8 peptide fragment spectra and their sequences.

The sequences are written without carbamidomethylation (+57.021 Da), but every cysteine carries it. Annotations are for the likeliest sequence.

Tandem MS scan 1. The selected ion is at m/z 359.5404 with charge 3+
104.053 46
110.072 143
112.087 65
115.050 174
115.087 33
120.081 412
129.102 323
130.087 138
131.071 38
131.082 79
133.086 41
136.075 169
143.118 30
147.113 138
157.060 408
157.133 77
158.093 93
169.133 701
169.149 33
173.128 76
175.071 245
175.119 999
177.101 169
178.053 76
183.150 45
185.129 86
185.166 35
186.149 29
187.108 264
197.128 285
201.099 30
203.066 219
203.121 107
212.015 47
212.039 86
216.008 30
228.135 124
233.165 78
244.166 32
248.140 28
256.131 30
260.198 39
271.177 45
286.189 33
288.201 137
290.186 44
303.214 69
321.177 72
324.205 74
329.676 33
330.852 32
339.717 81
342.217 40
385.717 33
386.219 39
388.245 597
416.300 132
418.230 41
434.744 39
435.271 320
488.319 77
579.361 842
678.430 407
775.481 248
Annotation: 112.087 (immonium R-NH3); 136.075 (immonium Y); 158.093 (y1-NH3); 169.133 (int(VP-CO)); 175.071 (a2); 175.119 (y1); 197.128 (int(VP)); 203.066 (b2); 286.189 (y2-NH3); 290.186 (y4²⁺); 303.214 (y2); 339.717 (y5²⁺); 388.245 (y6²⁺); 416.300 (y3); 579.361 (y4); 678.430 (y5); 775.481 (y6)
Hits:
* SDVPVYLKR: confident
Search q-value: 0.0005
Observed mass: 1075.599 Da

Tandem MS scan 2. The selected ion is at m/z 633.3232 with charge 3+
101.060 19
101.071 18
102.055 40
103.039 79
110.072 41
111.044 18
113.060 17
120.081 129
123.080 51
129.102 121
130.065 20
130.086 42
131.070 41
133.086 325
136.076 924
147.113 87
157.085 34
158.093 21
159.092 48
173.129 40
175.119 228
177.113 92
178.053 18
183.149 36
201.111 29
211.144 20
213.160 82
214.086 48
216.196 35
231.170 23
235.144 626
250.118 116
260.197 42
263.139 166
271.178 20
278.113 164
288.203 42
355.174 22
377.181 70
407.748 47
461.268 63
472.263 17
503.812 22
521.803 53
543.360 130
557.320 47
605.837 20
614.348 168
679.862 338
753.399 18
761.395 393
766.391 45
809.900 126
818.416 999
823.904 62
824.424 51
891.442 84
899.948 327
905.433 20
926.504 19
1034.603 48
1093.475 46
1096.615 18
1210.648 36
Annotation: 102.055 (immonium E); 136.076 (immonium Y); 158.093 (y1-NH3); 175.119 (y1); 235.144 (a2); 250.118 (int(YN-CO)); 263.139 (b2); 271.178 (y2-NH3); 278.113 (int(YN)); 288.203 (y2); 377.181 (b3); 407.748 (y7²⁺); 521.803 (y9²⁺); 543.360 (y5); 557.320 (y10²⁺); 614.348 (y11²⁺); 679.862 (y12²⁺); 761.395 (y13²⁺); 809.900 (y14-NH3²⁺); 818.416 (y14²⁺); 891.442 (y15-NH3²⁺); 899.948 (y15²⁺); 926.504 (y8-NH3); 1096.615 (y10-NH3); 1210.648 (y11-NH3)
Hits:
* VYNYMNAVERDLAALR: confident
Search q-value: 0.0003
Observed mass: 1896.948 Da

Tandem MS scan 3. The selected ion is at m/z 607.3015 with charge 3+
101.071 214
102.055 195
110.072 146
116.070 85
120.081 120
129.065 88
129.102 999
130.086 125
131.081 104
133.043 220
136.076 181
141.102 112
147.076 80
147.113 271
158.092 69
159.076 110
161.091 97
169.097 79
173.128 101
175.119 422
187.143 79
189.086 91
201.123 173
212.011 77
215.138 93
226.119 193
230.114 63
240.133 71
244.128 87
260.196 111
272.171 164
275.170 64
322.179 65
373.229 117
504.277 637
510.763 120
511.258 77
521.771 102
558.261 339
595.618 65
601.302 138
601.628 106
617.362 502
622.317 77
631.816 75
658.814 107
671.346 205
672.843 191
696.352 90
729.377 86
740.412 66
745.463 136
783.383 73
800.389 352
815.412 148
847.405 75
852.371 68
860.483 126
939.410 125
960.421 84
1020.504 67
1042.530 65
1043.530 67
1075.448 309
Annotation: 101.071 (immonium Q); 102.055 (immonium E); 131.081 (a2); 133.043 (immonium C(cam)); 158.092 (b3²⁺); 159.076 (b2); 173.128 (int(IS-CO)); 175.119 (y1); 201.123 (int(IS)); 244.128 (y4-NH3²⁺); 373.229 (y6²⁺); 504.277 (y4); 510.763 (y8²⁺); 558.261 (b5); 601.302 (prec-H2O³⁺); 601.628 (prec-NH3³⁺); 617.362 (y5); 631.816 (y10²⁺); 658.814 (b11²⁺); 671.346 (b6); 745.463 (y6); 800.389 (b7); 860.483 (y7); 960.421 (b8); 1020.504 (y8); 1075.448 (b9)
Hits:
* SARQDLECDKISLER: confident
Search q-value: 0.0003
Observed mass: 1818.883 Da

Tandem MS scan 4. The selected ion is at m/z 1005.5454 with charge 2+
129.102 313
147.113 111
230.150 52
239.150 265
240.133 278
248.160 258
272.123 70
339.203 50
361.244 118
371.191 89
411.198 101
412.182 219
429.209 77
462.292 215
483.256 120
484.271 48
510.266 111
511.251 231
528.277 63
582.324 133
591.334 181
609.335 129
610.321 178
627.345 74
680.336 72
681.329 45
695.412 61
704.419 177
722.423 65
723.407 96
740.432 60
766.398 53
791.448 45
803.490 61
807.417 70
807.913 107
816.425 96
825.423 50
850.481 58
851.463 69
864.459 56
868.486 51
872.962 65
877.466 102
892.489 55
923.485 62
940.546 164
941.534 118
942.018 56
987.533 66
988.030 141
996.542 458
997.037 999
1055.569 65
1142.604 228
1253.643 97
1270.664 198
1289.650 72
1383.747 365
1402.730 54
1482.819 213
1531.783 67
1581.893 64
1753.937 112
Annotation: 129.102 (y1-H2O); 147.113 (y1); 230.150 (y2-H2O); 239.150 (b2-H2O); 240.133 (b2-NH3); 248.160 (y2); 272.123 (int(GDV)); 361.244 (y3); 371.191 (int(GDVV)); 411.198 (b4-H2O); 412.182 (b4-NH3); 429.209 (b4); 462.292 (y4); 510.266 (b5-H2O); 511.251 (b5-NH3); 528.277 (b5); 591.334 (y5); 609.335 (b6-H2O); 610.321 (b6-NH3); 627.345 (b6); 704.419 (y6); 722.423 (b7-H2O); 723.407 (b7-NH3); 740.432 (b7); 766.398 (b14-NH3²⁺); 791.448 (y14²⁺); 803.490 (y7); 816.425 (b15-H2O²⁺); 825.423 (b15²⁺); 850.481 (b8-H2O); 851.463 (b8-NH3); 868.486 (b8); 872.962 (b16-H2O²⁺); 877.466 (y16²⁺); 923.485 (b17-H2O²⁺); 940.546 (y8); 996.542 (prec-H2O²⁺); 997.037 (prec-NH3²⁺); 1055.569 (y9); 1142.604 (y10); 1253.643 (y11-NH3); 1270.664 (y11); 1289.650 (b12-NH3); 1383.747 (y12); 1402.730 (b13-NH3); 1482.819 (y13); 1531.783 (b14-NH3); 1581.893 (y14); 1753.937 (y16)
Hits:
* QKGDVVLQSDHVIETLTK: confident
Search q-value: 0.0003
Observed mass: 2009.076 Da

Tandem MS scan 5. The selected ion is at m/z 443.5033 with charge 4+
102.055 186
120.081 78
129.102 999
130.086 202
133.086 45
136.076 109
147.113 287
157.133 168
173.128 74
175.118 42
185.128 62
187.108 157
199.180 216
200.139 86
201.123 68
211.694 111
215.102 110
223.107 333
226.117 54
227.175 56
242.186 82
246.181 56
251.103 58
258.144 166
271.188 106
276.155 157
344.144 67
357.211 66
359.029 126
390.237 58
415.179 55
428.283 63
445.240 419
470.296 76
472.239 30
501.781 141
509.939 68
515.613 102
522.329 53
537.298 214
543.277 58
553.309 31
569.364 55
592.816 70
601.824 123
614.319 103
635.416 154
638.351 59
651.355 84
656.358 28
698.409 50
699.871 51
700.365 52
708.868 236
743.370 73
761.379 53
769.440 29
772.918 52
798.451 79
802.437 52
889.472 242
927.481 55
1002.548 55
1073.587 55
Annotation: 102.055 (immonium E); 129.102 (y1-H2O); 130.086 (y1-NH3); 147.113 (y1); 157.133 (int(AL-CO)); 173.128 (int(LS-CO)); 185.128 (int(AL)); 187.108 (int(DV-CO)); 199.180 (a2); 201.123 (int(LS)); 215.102 (int(DV)); 227.175 (b2); 242.186 (int(LK)); 258.144 (y2-H2O); 276.155 (y2); 344.144 (int(DVE)); 357.211 (int(LKD)); 415.179 (int(DVEA)); 445.240 (y7²⁺); 470.296 (b4); 472.239 (int(KDVE)); 501.781 (y8²⁺); 515.613 (y13³⁺); 537.298 (y9²⁺); 553.309 (y14³⁺); 569.364 (b5); 592.816 (y10-H2O²⁺); 601.824 (y10²⁺); 651.355 (y11²⁺); 698.409 (b6); 699.871 (y12-H2O²⁺); 708.868 (y12²⁺); 769.440 (b7); 772.918 (y13²⁺); 802.437 (y6); 889.472 (y7); 1002.548 (y8); 1073.587 (y9)
Hits:
* LLKDVEALSQRLEEK: confident
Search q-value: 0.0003
Observed mass: 1769.984 Da

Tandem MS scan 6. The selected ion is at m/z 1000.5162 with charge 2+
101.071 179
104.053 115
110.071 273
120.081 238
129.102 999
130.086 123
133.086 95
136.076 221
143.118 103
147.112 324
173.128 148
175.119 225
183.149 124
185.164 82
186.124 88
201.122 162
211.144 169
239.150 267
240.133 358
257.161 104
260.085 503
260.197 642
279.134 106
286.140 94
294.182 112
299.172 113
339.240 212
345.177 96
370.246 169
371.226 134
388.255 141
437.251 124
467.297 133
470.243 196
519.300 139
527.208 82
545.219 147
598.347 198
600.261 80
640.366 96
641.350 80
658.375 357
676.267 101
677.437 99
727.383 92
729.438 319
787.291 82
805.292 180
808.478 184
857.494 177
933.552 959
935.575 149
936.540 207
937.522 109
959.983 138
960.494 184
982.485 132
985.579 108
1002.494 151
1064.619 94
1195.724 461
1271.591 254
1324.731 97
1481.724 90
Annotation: 101.071 (immonium Q); 104.053 (immonium M); 257.161 (int(KGA)); 260.085 (b3); 260.197 (y2); 286.140 (int(GDL)); 339.240 (int(PLK)); 370.246 (y3-H2O); 371.226 (y3-NH3); 388.255 (y3); 467.297 (int(PLKGA)); 470.243 (int(PLMQ)); 519.300 (y4); 527.208 (b6-H2O); 545.219 (b6); 676.267 (b7); 729.438 (y6); 787.291 (b8-H2O); 805.292 (b8); 857.494 (y8); 985.579 (y9); 1195.724 (y11); 1271.591 (b13); 1481.724 (b15)
Hits:
* SGDLGDMEPLKGAPLMQKI: probable
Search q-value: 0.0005
Observed mass: 1999.018 Da

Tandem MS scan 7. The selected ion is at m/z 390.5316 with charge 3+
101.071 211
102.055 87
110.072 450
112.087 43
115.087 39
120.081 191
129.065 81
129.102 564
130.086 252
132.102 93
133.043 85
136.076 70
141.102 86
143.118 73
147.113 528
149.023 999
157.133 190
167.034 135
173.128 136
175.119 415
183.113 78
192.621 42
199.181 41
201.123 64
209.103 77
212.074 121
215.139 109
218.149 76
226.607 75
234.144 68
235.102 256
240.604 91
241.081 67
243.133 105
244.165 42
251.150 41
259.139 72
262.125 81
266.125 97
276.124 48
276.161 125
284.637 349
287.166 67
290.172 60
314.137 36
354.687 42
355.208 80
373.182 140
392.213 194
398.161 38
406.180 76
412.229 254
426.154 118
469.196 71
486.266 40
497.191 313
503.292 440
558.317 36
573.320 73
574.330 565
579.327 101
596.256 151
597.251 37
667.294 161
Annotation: 101.071 (a2); 110.072 (immonium H); 112.087 (immonium R-NH3); 129.065 (b2); 133.043 (immonium C(cam)); 175.119 (y1); 259.139 (y2-NH3); 266.125 (b3); 276.161 (y2); 373.182 (y3-NH3); 398.161 (a4); 426.154 (b4); 469.196 (a5); 486.266 (y4-NH3); 497.191 (b5); 503.292 (y4); 574.330 (y5); 596.256 (b6); 667.294 (b7)
Hits:
* AGHCAVAINTR: confident
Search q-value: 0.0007
Observed mass: 1168.573 Da

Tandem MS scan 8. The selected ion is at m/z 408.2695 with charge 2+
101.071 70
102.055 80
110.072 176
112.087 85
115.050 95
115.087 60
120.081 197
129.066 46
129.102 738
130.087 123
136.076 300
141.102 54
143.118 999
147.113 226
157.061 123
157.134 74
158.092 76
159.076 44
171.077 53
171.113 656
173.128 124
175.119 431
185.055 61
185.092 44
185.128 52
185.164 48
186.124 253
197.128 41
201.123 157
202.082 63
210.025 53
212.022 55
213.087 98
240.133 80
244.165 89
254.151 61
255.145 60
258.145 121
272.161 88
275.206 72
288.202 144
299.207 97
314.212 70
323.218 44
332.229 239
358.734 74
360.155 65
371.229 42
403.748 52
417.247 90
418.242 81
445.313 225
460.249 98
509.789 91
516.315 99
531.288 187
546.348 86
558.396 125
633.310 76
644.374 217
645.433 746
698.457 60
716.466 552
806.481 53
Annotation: 129.102 (y1-H2O); 130.087 (y1-NH3); 143.118 (a2); 147.113 (y1); 159.076 (int(AS)); 171.113 (b2); 173.128 (int(SL-CO)); 186.124 (int(GK)); 201.123 (int(SL)); 240.133 (b3-H2O); 254.151 (int(ASL-H2O)); 258.145 (b3); 272.161 (int(ASL)); 275.206 (y2); 299.207 (int(LGK)); 314.212 (y6-H2O²⁺); 323.218 (y6²⁺); 332.229 (y3); 358.734 (y7²⁺); 371.229 (b4); 445.313 (y4); 558.396 (y5); 645.433 (y6); 698.457 (y7-H2O); 716.466 (y7)
Hits:
* VASLLGKK: confident
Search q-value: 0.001
Observed mass: 814.524 Da

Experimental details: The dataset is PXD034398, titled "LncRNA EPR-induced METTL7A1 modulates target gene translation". The analysed material came from Mus musculus. Anti-FLAG immunoaffinity purification from lysates of NMuMG cells stably expressing FLAG-METTL7A1 or empty vector; proteins analysed by LC-MS/MS on a Q Exactive. Proteolysis was carried out with trypsin. The instrument used was Q Exactive.